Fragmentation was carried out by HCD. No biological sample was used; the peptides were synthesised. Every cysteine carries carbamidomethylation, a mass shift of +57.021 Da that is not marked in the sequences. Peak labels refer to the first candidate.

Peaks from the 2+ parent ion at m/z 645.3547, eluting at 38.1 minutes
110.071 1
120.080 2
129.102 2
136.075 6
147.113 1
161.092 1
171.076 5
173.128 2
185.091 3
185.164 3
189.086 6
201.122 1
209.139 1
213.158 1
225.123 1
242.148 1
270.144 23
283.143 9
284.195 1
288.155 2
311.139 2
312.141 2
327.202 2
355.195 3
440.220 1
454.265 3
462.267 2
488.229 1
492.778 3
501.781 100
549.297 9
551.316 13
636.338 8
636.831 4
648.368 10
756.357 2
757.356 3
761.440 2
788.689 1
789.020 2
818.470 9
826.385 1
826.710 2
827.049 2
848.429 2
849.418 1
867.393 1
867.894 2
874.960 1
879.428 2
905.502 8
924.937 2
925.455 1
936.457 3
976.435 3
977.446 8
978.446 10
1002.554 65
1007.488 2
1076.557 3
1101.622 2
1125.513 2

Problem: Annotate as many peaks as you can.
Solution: 462.267 is y(4); 549.297 is y(5); 648.368 is y(6); 818.470 is y(8); 905.502 is y(9); 1002.554 is y(10); 501.781 is y(10)(2+); 1101.622 is y(11); 551.316 is y(11)(2+); 189.086 is b(2); 288.155 is b(3); 492.778 is y(10)-H2O(2+); 171.076 is b(2)-H2O; 270.144 is b(3)-H2O; 161.092 is a(2); 173.128 is internal-TV-CO; 185.091 is internal-PS; 185.164 is internal-LV-CO; 201.122 is internal-TV; 213.158 is internal-LV; 355.195 is internal-PSGL; 454.265 is internal-PSGLV

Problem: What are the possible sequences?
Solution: STVPSGLVSSISR (very strong)

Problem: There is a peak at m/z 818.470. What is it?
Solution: The peak at m/z 818.470 is y(8): the last 8 residues (GLVSSISR), charge 1+.